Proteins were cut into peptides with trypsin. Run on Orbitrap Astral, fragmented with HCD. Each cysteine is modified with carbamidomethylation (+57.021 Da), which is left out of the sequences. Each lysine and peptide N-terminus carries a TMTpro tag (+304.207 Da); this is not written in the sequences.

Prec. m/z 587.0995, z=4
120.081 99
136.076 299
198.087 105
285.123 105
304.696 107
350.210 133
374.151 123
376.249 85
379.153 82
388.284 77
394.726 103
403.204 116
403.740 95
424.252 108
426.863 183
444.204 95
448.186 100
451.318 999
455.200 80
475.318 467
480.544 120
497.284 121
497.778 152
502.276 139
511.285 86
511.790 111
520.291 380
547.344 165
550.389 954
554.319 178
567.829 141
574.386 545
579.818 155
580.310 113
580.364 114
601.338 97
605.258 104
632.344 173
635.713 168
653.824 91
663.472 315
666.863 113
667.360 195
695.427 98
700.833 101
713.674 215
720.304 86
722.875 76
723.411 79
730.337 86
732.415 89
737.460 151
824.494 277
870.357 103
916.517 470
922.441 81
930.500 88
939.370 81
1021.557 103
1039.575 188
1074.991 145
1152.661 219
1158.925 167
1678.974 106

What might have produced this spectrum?
AVVYSNTIQSIMAIVK
ID confidence: 99%

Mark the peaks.
451.318  y1
550.389  y2
574.386  b3
475.318  b2
663.472  y3
136.076  imm(Y)
824.494  b5
1152.661  b8
1039.575  b7
737.460  b4
403.204  int(SIMA)
1021.557  b7-H2O
695.427  y10-H2O^2
376.249  b1

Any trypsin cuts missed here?
There are none.

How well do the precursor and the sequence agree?
Against the calculated m/z of 587.0994, the error is +0.2 ppm.

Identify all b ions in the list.
b1, b2, b3, b4, b5, b7 and b8.